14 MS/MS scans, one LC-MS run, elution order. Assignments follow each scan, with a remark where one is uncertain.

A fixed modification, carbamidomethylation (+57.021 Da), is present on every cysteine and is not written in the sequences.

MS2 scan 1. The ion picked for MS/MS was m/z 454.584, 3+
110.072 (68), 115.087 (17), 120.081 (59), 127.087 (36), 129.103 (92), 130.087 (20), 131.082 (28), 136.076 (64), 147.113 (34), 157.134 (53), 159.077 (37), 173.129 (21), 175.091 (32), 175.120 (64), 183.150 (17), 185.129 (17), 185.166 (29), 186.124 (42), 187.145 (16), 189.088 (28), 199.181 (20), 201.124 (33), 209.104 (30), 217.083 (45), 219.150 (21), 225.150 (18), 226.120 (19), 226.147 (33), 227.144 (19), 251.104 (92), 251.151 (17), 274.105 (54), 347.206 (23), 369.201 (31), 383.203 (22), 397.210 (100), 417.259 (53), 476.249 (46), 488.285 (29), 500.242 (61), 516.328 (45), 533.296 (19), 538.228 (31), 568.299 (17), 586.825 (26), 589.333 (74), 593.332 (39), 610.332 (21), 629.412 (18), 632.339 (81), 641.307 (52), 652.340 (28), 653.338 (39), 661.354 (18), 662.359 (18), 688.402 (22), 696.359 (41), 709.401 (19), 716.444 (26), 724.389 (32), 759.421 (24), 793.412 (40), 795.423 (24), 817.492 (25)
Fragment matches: 131.082 a2; 159.077 b2; 175.120 y1; 274.105 b3; 417.259 y4; 488.285 y10^2+; 516.328 y5; 593.332 y12-H2O^2+; 629.412 y6; 716.444 y7; 817.492 y8
Leading candidate: TGDLGTTSLVGGKR, almost certain
Matched intensity: 18%

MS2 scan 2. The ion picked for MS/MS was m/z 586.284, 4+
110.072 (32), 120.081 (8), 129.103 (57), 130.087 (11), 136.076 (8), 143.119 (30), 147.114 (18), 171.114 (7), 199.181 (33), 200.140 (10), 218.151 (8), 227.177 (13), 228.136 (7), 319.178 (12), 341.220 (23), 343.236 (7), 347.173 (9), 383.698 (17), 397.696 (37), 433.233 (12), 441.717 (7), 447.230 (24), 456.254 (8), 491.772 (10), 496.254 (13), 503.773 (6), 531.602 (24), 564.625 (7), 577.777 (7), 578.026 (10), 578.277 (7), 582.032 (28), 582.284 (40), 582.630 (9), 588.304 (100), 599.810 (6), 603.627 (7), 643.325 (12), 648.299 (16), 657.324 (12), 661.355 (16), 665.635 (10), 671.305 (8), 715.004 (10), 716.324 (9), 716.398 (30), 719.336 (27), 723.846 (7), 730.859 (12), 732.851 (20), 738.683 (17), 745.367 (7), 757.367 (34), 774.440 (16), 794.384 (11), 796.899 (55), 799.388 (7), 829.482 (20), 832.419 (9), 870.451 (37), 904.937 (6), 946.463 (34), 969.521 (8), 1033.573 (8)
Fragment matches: 110.072 immonium H; 120.081 immonium F; 129.103 y1-H2O; 130.087 y1-NH3; 136.076 immonium Y; 147.114 y1; 200.140 b2; 218.151 y2; 441.717 b8^2+; 456.254 y8^2+; 491.772 y9^2+; 582.032 precursor-NH3^4+; 582.284 precursor-NH3^4+ isotope; 599.810 y11^2+; 603.627 y16^3+; 657.324 y12^2+; 661.355 y6; 671.305 b18^3+; 715.004 y19^3+; 716.324 b13^2+; 730.859 y13^2+; 738.683 y20^3+; 745.367 b7; 774.440 y7; 799.388 y14^2+; 904.937 y16^2+
Leading candidate: KAGYNPNHFDSEAHIESNLAK, almost certain
Matched intensity: 33%
Apparently also in the isolation window: IINLATEQDR, 2+, precursor 586.82. Ions: 227.177 b2; 341.220 b3; 648.299 y5; 719.336 y6; 832.419 y7; 946.463 y8

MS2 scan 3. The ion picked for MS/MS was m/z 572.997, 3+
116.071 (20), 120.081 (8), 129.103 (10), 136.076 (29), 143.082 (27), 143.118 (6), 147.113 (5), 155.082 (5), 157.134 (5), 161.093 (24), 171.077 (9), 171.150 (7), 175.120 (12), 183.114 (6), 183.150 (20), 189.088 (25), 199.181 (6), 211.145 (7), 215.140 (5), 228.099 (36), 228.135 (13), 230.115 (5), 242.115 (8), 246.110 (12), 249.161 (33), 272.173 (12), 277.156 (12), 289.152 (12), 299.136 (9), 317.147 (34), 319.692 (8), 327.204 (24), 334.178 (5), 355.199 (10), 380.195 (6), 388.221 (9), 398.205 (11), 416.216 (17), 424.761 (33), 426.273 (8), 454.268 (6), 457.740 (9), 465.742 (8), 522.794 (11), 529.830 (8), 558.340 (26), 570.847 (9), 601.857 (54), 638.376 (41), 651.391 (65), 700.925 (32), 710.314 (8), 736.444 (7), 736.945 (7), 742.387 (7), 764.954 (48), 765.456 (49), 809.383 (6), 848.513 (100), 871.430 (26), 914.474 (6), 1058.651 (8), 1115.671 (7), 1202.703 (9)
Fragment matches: 155.082 internal GP; 161.093 a2; 171.077 b2-H2O; 175.120 y1; 183.150 internal PI-CO; 189.088 b2; 211.145 internal PI; 228.099 b3-H2O; 228.135 internal GAV; 230.115 internal TGA; 242.115 internal SGP; 246.110 b3; 289.152 a4; 299.136 b4-H2O; 317.147 b4; 319.692 y5^2+; 327.204 internal GAVV; 355.199 internal SGPI; 388.221 a5; 398.205 b5-H2O; 416.216 b5; 424.761 y7^2+; 529.830 y9^2+; 558.340 y10^2+; 601.857 y11^2+; 638.376 y5; 651.391 y12^2+; 700.925 y13^2+; 736.444 y14^2+; 736.945 y14^2+ isotope; 764.954 y15^2+; 765.456 y15^2+ isotope; 848.513 y7; 1058.651 y9; 1115.671 y10; 1202.703 y11
Leading candidate: STGAVVSGPIPLPTHKR, almost certain
Matched intensity: 73%

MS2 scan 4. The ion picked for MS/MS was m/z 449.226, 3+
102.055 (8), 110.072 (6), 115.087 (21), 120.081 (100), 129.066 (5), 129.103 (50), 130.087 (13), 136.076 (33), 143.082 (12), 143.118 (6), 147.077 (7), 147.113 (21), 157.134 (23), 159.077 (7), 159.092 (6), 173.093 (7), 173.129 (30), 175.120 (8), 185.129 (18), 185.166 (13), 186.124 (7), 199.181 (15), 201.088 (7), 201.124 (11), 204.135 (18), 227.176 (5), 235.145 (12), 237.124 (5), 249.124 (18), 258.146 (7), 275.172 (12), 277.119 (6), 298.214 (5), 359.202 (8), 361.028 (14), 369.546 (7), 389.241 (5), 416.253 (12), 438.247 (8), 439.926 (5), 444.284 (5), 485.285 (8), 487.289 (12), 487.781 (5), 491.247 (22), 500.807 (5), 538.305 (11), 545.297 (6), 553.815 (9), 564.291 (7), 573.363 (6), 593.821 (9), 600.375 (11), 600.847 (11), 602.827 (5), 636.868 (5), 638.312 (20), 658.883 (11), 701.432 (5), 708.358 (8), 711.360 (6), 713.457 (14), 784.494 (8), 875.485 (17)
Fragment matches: 102.055 immonium E; 120.081 immonium F; 129.103 y1-H2O; 130.087 y1-NH3; 136.076 immonium Y; 147.077 a2; 147.113 y1; 186.124 y2-H2O; 204.135 y2; 237.124 y5-H2O^2+; 258.146 y3-NH3; 275.172 y3; 416.253 b4; 491.247 y5; 545.297 b5; 638.312 y6; 708.358 b6
Leading candidate: SSIKEYFSEAGK, almost certain
Matched intensity: 43%

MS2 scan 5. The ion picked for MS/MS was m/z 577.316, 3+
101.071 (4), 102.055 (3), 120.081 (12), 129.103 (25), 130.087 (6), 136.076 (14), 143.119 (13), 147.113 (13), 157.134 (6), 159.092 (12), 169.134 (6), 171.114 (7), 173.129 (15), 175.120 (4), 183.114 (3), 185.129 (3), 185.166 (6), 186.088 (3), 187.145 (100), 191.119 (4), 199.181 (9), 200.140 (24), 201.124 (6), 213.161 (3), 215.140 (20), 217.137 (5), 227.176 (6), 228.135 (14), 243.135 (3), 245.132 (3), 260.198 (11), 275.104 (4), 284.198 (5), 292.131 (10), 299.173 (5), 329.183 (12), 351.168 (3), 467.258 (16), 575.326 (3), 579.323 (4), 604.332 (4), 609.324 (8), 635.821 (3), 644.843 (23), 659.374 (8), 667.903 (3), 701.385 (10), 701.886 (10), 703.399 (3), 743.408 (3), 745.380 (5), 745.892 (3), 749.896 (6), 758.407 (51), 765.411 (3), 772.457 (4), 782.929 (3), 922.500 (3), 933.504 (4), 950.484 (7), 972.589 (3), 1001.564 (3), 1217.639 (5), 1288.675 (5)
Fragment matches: 102.055 immonium E; 129.103 y1-H2O; 130.087 y1-NH3; 147.113 y1; 157.134 internal IA-CO; 185.129 internal IA; 187.145 a2; 200.140 internal IN-CO; 215.140 b2; 228.135 internal IN; 243.135 internal EI; 260.198 y2; 299.173 internal NIA; 329.183 b3; 609.324 y11^2+; 644.843 y12^2+; 659.374 y6; 701.385 y13^2+; 701.886 y13^2+ isotope; 749.896 y14-NH3^2+; 758.407 y14^2+; 1001.564 y9; 1217.639 y11; 1288.675 y12
Leading candidate: TINIASEDKVGNVEIK, almost certain
Matched intensity: 61%

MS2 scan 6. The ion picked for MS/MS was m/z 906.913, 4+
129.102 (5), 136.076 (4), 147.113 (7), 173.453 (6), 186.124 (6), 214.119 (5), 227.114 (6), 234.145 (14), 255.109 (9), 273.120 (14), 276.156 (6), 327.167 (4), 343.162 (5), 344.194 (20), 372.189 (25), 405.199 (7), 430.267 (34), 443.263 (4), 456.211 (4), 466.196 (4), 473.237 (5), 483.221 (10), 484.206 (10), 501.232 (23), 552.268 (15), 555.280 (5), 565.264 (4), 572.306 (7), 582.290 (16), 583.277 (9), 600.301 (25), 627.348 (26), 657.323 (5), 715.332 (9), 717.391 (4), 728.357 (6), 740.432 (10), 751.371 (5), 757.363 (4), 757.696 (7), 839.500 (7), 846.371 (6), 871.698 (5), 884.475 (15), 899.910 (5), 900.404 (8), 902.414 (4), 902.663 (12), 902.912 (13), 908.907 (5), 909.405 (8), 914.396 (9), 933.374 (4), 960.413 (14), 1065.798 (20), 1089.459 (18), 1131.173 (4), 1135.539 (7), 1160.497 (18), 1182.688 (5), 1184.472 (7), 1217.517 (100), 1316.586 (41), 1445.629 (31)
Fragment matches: 129.102 y1-H2O; 147.113 y1; 234.145 y2; 372.189 internal QDK; 430.267 y4; 552.268 internal PIEDP; 757.363 y20^3+; 757.696 y20^3+ isotope; 871.698 b21^3+; 884.475 y8; 900.404 b7-NH3; 902.414 precursor-H2O^4+; 902.663 precursor-NH3^4+; 902.912 precursor-NH3^4+ isotope; 914.396 b22^3+; 960.413 b15^2+; 1065.798 b26^3+; 1131.173 b28^3+; 1135.539 y20^2+
Leading candidate: CFRPENIFCMPDHNTPTHDQDKPIEDPVSK, about even
Apparently also in the isolation window: NMSSEYHAYTPDVDNGTVIPSPQAK, 3+, precursor 907.75. Ions: 443.263 y4; 627.348 y6; 740.432 y7; 839.500 y8; 1184.472 b10

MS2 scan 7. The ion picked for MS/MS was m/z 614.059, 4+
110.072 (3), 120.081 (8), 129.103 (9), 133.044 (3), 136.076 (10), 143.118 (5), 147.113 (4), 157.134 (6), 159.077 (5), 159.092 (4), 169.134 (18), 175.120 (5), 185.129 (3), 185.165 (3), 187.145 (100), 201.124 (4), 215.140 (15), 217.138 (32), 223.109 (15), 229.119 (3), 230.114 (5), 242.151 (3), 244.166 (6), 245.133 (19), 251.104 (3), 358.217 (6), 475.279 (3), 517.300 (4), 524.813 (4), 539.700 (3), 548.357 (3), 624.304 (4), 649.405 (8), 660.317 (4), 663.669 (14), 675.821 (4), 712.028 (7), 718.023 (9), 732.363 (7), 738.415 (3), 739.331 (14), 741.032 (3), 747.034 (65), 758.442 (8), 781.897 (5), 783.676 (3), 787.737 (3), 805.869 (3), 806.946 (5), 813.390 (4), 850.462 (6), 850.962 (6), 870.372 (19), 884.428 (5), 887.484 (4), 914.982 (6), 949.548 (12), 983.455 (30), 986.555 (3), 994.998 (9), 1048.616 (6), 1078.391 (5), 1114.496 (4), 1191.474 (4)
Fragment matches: 110.072 immonium H; 120.081 immonium F; 133.044 immonium C(cam); 136.076 immonium Y; 157.134 internal AL-CO; 175.120 y1; 185.129 internal AL; 187.145 a2; 201.124 internal IS; 215.140 b2; 223.109 internal SY-CO; 251.104 internal SY; 475.279 y8^2+; 524.813 y9^2+; 548.357 y4; 649.405 y5; 663.669 y17^3+; 718.023 y18^3+; 738.415 y13^2+; 747.034 y19^3+; 806.946 y14^2+; 850.462 y15^2+; 850.962 y15^2+ isotope; 914.982 y16^2+; 949.548 y8; 994.998 y17^2+; 1048.616 y9
Leading candidate: TISYCESHDQALVGDKTIIFR, almost certain
Matched intensity: 55%

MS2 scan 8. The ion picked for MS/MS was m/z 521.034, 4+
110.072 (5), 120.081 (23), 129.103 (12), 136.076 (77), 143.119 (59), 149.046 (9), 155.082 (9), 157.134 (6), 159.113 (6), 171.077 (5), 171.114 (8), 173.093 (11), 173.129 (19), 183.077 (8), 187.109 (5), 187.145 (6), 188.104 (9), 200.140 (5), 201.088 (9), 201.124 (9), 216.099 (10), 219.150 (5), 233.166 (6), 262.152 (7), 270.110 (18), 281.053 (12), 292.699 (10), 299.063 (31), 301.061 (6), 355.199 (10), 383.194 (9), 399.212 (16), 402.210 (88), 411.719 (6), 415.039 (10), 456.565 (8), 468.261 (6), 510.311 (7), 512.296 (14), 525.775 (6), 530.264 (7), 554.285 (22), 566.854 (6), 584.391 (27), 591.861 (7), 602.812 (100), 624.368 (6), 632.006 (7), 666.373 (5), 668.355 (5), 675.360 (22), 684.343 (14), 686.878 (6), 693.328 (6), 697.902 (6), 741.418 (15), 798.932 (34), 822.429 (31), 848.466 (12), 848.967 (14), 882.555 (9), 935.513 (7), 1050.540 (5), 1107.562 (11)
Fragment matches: 110.072 immonium H; 120.081 immonium F; 129.103 y1-H2O; 143.119 a2; 171.114 b2; 200.140 y3-NH3^2+; 233.166 y6^3+; 292.699 y5^2+; 510.311 y9^2+; 566.854 y10^2+; 584.391 y5; 624.368 y11^2+; 697.902 y12^2+; 741.418 y13^2+; 798.932 y14^2+; 848.466 y15^2+; 848.967 y15^2+ isotope; 882.555 y8
Leading candidate: GINTVDSFDIHGQIPALRK, almost certain
Matched intensity: 27%

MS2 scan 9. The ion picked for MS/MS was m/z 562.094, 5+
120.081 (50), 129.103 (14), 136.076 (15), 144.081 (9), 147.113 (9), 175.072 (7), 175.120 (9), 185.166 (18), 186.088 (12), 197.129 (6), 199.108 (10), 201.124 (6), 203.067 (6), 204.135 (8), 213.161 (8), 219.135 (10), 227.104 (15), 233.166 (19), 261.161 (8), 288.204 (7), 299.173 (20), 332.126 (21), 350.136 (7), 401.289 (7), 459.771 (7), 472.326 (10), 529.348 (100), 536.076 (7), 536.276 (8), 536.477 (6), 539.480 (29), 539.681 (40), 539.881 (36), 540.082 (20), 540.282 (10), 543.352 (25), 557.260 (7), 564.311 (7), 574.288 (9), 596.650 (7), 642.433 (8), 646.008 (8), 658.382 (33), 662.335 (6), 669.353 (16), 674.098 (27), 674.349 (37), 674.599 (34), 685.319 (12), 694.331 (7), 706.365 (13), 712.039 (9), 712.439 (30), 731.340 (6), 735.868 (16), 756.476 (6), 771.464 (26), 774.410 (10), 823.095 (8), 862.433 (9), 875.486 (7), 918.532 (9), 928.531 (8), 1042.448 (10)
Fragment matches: 120.081 immonium F; 129.103 y1-H2O; 147.113 y1; 204.135 y2; 539.480 y24^5+; 539.681 y24^5+ isotope; 539.881 y24^5+ 2nd isotope; 540.082 y24^5+ 3rd isotope; 574.288 b5; 596.650 y16^3+; 669.353 y18^3+; 712.039 y19^3+; 823.095 y22^3+; 875.486 y8
Leading candidate: IPEFSVQAFHNGKFETVTDKDVLGK, highly likely
Matched intensity: 27%

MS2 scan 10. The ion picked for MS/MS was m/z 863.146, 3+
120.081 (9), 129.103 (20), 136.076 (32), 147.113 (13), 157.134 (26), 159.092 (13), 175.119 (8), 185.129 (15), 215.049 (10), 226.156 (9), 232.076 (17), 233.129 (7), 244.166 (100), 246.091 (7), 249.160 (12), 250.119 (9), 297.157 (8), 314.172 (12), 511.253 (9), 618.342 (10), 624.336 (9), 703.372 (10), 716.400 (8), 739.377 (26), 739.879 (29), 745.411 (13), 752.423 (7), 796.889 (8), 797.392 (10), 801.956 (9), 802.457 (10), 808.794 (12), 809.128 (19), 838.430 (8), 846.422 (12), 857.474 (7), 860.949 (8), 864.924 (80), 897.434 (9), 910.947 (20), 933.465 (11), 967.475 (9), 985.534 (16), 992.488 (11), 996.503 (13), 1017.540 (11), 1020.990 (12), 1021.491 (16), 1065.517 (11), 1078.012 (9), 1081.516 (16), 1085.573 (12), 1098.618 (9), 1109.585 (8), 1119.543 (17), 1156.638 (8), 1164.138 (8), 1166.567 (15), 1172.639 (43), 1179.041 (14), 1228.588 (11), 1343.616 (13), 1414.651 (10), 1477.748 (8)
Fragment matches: 129.103 y1-H2O; 136.076 immonium Y; 147.113 y1; 226.156 y2-H2O; 233.129 a2; 244.166 y2; 314.172 internal IEA; 618.342 y11^2+; 716.400 y13^2+; 745.411 b14^2+; 801.956 b15^2+; 802.457 b15^2+ isotope; 808.794 y23^3+; 809.128 y23^3+ isotope; 857.474 precursor-NH3^3+; 985.534 y9; 1098.618 y10; 1156.638 b11; 1172.639 b22^2+
Leading candidate: YPQGGIVKIEAPVHISNLNVVDPK, highly likely
Matched intensity: 37%

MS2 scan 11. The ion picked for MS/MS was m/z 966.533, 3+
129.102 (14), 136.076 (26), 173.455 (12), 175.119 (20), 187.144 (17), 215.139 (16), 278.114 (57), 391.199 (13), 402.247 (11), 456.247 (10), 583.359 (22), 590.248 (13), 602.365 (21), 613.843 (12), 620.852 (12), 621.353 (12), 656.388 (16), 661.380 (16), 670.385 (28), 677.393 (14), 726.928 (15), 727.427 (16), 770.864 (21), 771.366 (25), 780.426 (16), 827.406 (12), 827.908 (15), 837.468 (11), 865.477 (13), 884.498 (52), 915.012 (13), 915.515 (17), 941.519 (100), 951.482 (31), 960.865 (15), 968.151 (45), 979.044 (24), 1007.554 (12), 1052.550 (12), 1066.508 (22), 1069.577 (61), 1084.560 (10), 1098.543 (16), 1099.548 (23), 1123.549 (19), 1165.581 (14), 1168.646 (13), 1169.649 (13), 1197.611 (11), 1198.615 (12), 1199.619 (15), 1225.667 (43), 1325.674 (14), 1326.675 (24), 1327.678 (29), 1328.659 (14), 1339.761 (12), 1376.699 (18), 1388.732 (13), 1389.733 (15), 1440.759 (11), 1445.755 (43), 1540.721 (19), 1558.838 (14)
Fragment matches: 136.076 immonium Y; 175.119 y1; 187.144 internal TI-CO; 215.139 internal TI; 278.114 internal GYG; 391.199 internal IGYG; 402.247 y3; 583.359 b5; 602.365 y5; 620.852 b11^2+; 621.353 b11^2+ isotope; 661.380 b12-H2O^2+; 670.385 b12^2+; 726.928 b13^2+; 727.427 b13^2+ isotope; 865.477 b16^2+; 884.498 y8; 915.012 b17^2+; 915.515 b17^2+ isotope; 941.519 y9; 960.865 precursor-NH3^3+; 979.044 b18^2+; 1007.554 b19^2+; 1052.550 y10-NH3; 1069.577 y10; 1168.646 y11; 1169.649 b10; 1225.667 y12; 1339.761 b12; 1388.732 y13; 1389.733 y13 isotope; 1445.755 y14; 1558.838 y15
Leading candidate: AREILKDETIAVIGYGVQGPGQSLNLR, almost certain
Matched intensity: 59%

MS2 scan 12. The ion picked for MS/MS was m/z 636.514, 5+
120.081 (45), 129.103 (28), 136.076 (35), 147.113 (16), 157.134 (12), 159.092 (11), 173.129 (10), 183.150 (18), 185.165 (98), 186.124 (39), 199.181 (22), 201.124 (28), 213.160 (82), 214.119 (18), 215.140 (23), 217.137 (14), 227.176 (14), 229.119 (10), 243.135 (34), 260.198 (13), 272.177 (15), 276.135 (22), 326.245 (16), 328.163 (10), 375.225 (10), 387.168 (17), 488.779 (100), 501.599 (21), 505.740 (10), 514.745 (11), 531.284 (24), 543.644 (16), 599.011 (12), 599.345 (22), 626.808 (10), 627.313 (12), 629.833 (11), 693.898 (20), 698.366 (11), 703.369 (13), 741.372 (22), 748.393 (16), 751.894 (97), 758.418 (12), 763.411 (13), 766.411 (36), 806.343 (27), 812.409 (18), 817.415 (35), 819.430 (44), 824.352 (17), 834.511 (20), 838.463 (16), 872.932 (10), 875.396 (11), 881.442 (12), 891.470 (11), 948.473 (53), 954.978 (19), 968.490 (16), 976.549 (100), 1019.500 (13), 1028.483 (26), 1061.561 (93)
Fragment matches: 120.081 immonium F; 136.076 immonium Y; 157.134 a2; 328.163 internal ANAA; 501.599 y13^3+; 505.740 b10-H2O^2+; 514.745 b10^2+; 626.808 b12-H2O^2+; 627.313 b12-H2O^2+ isotope; 629.833 y11^2+; 698.366 y6; 703.369 y12^2+; 741.372 b7; 751.894 y13^2+; 812.409 b8; 817.415 y14^2+; 872.932 y15-NH3^2+; 881.442 y15^2+; 954.978 y16^2+; 1019.500 y17^2+; 1028.483 b10
Leading candidate: LAHYANAATDIEFQMPFGFKEVEGIHSR, highly likely
Matched intensity: 27%
Apparently also in the isolation window: VLLEAEMLDLK, 2+, precursor 637.36. Ions: 147.113 y1; 213.160 b2; 260.198 y2; 326.245 b3; 375.225 y3; 748.393 y6; 819.430 y7; 948.473 y8; 1061.561 y9

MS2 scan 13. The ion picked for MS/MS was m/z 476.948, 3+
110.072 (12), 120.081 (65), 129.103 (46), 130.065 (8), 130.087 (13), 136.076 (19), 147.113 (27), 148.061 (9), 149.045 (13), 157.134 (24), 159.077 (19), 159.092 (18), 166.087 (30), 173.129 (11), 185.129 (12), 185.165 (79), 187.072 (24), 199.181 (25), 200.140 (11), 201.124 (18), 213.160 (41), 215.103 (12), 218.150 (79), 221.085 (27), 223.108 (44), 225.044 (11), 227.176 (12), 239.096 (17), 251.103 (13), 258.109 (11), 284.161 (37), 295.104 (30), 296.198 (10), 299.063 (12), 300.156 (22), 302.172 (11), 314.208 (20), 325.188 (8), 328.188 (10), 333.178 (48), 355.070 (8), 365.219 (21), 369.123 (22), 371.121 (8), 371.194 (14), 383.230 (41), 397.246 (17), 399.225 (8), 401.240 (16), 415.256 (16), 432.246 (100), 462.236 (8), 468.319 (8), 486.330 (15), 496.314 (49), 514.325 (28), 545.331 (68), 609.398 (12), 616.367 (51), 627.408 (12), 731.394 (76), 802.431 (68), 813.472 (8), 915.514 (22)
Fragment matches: 129.103 y1-H2O; 130.087 y1-NH3; 147.113 y1; 157.134 internal LA-CO; 159.077 internal AD-CO; 185.129 internal LA; 185.165 a2; 187.072 internal AD; 199.181 internal IL-CO; 200.140 y2-H2O; 201.124 y2-NH3; 213.160 b2; 215.103 internal VD; 218.150 y2; 227.176 internal IL; 258.109 internal ADA; 284.161 internal TSI-H2O; 296.198 b3-H2O; 300.156 internal LAD; 302.172 internal TSI; 314.208 b3; 328.188 internal IVD; 333.178 y3; 371.194 internal LADA; 383.230 b4-H2O; 399.225 internal DAIV; 401.240 b4; 415.256 internal TSIL; 432.246 y4; 486.330 a5; 496.314 b5-H2O; 514.325 b5; 545.331 y5; 609.398 b6-H2O; 616.367 y6; 627.408 b6; 731.394 y7; 802.431 y8; 813.472 b8; 915.514 y9
Leading candidate: LVTSILADAIVDAK, almost certain
Matched intensity: 73%

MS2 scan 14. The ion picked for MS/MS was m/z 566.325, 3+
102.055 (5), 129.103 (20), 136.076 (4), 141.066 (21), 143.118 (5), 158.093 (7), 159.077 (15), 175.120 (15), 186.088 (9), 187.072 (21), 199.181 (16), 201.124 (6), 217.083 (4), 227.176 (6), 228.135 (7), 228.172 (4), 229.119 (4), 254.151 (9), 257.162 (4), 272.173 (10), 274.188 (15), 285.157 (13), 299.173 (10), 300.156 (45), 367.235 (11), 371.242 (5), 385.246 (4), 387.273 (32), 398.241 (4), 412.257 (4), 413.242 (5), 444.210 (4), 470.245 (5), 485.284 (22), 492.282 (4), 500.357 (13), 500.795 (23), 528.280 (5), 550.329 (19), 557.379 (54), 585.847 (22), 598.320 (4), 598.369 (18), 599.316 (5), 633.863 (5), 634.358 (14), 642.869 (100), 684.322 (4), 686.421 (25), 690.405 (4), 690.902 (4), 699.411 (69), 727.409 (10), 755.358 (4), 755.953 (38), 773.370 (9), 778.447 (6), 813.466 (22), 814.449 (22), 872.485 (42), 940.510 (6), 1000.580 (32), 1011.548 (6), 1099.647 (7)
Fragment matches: 102.055 immonium E; 158.093 y1-NH3; 159.077 a2; 175.120 y1; 186.088 internal NA; 187.072 b2; 199.181 internal LL-CO; 201.124 internal DL-CO; 227.176 internal LL; 228.135 internal LN; 228.172 internal VK; 229.119 internal DL; 257.162 y2-NH3; 274.188 y2; 285.157 internal NAV; 299.173 internal LNA; 300.156 b3; 385.246 a4; 387.273 y3; 398.241 internal LNAV; 412.257 internal LLNA; 413.242 b4; 444.210 internal KDAE; 492.282 y9-NH3^2+; 500.357 y4; 500.795 y9^2+; 550.329 y10^2+; 557.379 y5; 585.847 y11^2+; 598.320 b6; 599.316 b12^2+; 633.863 y12-H2O^2+; 634.358 y12-NH3^2+; 642.869 y12^2+; 686.421 y6; 690.405 y13-H2O^2+; 690.902 y13-NH3^2+; 699.411 y13^2+; 755.953 y14^2+; 813.466 y15^2+; 872.485 y8; 940.510 b9; 1000.580 y9; 1011.548 b10; 1099.647 y10
Leading candidate: ADLLNAVKDAEGLIVR, almost certain
Matched intensity: 80%
Apparently also in the isolation window: MPCLVTALSELNVPR, 3+, precursor 567.30. Ions: 272.173 y2; 371.242 y3; 485.284 y4; 598.369 y5; 727.409 y6; 773.370 b7; 814.449 y7

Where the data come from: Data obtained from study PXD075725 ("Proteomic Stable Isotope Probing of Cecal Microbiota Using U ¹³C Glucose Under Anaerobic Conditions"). Proteomic stable isotope probing was used to identify active members of mouse cecal microbiota that assimilate carbon from glucose. Cecal microbiota were incubated anaerobically in deoxygenated M9 medium with 100% U-13C glucose, and proteins were analysed by metaproteomics to measure 13C incorporation. The sample: organism: mouse cecal microbiota; treatment: 100% U-13C glucose labelling; medium: deoxygenated M9 medium with 0.3 g/L sodium thioglycolate; setting: anaerobic incubation. Digested with trypsin. Acquired on Orbitrap Fusion Lumos with HCD.